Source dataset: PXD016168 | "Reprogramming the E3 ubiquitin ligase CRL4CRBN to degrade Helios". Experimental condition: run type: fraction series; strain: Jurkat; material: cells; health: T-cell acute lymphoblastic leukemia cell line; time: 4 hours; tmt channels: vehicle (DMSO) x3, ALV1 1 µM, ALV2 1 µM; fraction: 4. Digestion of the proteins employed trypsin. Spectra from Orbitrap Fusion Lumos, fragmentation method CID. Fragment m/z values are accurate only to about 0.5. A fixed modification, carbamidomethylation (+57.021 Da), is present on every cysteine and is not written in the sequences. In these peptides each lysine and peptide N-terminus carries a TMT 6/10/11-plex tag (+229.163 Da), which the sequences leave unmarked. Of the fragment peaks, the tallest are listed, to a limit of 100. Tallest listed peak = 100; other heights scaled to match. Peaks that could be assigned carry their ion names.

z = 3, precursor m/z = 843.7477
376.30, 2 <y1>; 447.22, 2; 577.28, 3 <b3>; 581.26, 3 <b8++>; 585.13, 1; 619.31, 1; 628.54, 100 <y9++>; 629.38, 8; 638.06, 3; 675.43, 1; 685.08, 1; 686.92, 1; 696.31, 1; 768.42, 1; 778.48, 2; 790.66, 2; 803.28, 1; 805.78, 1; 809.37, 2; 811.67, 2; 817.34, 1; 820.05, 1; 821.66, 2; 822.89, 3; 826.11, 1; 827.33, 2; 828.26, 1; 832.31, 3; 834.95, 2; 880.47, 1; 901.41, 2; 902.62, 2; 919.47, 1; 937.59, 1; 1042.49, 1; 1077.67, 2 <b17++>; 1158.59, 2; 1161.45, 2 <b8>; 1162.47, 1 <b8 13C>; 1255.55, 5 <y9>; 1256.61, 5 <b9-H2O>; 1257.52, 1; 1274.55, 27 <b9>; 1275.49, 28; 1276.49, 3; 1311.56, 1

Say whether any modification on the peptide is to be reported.
None to report.

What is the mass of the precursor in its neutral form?
Result 2528.221 Da; calc: (m/z − 1.00728) × 3.

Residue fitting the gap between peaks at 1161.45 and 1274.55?
Observed 113.10, residue mass 113.08, matched to leucine or isoleucine (L/I).

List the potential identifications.
MDTPEDQDLPPCPEDIAK [0.99]

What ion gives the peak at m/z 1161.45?
The signal at m/z 1161.45 corresponds to b8, namely the first 8 residues (MDTPEDQD), charge 1+.